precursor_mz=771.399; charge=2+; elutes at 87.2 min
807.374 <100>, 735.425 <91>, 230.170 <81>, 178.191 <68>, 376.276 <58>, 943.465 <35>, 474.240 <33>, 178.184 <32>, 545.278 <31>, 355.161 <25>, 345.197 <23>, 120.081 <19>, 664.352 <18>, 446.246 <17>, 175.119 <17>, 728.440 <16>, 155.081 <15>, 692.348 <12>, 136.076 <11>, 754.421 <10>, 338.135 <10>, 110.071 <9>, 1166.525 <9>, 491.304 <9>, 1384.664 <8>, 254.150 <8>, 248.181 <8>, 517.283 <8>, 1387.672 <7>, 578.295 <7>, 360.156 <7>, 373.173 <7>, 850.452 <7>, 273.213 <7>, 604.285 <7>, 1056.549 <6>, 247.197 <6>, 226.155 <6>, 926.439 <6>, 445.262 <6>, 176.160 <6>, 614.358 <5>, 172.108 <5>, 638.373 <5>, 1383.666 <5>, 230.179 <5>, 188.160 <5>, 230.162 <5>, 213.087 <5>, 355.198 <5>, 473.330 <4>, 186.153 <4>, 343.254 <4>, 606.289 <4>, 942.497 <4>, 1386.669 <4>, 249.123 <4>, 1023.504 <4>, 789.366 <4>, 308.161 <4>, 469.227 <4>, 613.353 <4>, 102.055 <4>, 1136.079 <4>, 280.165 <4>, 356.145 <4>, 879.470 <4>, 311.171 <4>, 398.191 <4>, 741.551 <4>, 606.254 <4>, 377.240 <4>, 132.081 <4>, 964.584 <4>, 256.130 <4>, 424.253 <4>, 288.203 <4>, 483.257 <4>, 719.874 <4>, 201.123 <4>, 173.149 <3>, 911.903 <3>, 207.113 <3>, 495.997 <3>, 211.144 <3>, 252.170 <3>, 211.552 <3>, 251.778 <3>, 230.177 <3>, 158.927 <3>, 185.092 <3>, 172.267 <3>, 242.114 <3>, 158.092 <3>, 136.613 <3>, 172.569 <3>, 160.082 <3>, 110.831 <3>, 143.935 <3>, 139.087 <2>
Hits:
- (+229.16)-DEAFDPFDK(+229.16): high, 99%
Elemental formula: C65[13C]8H106N12[15N]2O22
Explained intensity: 49%
Cleavages seen: 8 of 8
Protein match: 1-phosphatidylinositol 4,5-bisphosphate phosphodiesterase gamma-1 (PLCG1, P19174)
Organism: Homo sapiens
Annotated peaks: 807.374: b(5) | 735.425: y(4) | 230.170: tag ion | 376.276: y(1) | 474.240: b(2) | 545.278: b(3) | 345.197: b(1) | 120.081: imm. F | 664.352: a(4) | 446.246: a(2) | 692.348: b(4) | 1166.525: b(8) | 491.304: y(2) | 517.283: a(3) | 360.156: int(FDP) | 850.452: y(5) | 638.373: y(3) | 789.366: b(5)-H2O | 102.055: imm. E

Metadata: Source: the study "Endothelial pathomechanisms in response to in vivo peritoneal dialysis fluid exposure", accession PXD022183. Source species: Homo sapiens. Peptides were generated by digestion with trypsin. The measurements used Q Exactive as the mass spectrometer and HCD for fragmentation.